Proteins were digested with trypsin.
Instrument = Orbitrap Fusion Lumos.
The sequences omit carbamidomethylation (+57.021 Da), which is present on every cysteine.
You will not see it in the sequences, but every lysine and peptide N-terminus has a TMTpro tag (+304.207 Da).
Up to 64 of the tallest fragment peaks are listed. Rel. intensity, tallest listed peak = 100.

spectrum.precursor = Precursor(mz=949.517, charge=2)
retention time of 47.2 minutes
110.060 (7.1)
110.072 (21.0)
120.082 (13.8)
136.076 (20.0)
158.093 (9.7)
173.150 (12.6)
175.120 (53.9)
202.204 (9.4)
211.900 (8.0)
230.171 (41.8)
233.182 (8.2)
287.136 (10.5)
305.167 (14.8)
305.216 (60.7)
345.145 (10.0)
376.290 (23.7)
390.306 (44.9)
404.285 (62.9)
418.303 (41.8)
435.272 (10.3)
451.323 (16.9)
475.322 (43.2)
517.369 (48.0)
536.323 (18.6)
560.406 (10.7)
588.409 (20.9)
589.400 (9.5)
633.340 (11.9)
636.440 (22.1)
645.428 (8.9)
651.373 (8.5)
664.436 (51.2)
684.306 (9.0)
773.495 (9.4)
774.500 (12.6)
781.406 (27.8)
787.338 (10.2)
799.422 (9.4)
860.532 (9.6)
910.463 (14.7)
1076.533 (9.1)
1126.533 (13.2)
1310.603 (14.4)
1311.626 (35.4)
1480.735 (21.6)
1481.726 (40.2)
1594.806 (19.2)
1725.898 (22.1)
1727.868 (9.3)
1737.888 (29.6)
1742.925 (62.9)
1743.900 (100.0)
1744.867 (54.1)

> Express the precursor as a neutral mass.
Taking the proton mass 1.00728 off the m/z and then multiplying by 2 gives 1897.019 Da.

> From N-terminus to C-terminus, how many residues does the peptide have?
Its length is 14 residues.

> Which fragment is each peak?
175.120 [y1 +R]; 435.272 [y3 +LF]; 536.323 [y4 +T]; 781.406 [y6 +MN]; 910.463 [y7 +E]; 1310.603 [y11]; 1480.735 [y13 +GI]; 418.303 [b1 +L]; 475.322 [b2 +G]; 588.409 [b3 +I]; 645.428 [b4 +G]; 773.495 [b5 +Q]; 860.532 [b6 +S]; 158.093 [y1-NH3]; 305.167 [y2-NH3]; 633.340 [y5-NH3]; 390.306 [a1]; 560.406 [a3]; 345.145 [int(SQE)]; 120.082 [Imm-F]; 305.216 [cleaved tag]

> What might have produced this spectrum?
LGIGQSQEMNTLFR (99%)

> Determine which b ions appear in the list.
b1, b2, b3, b4, b5 and b6.

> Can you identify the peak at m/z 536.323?
Ion y4 is the peak at m/z 536.323: the last 4 residues (TLFR), charge 1+.

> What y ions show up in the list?
y1, y3, y4, y6, y7, y11 and y13.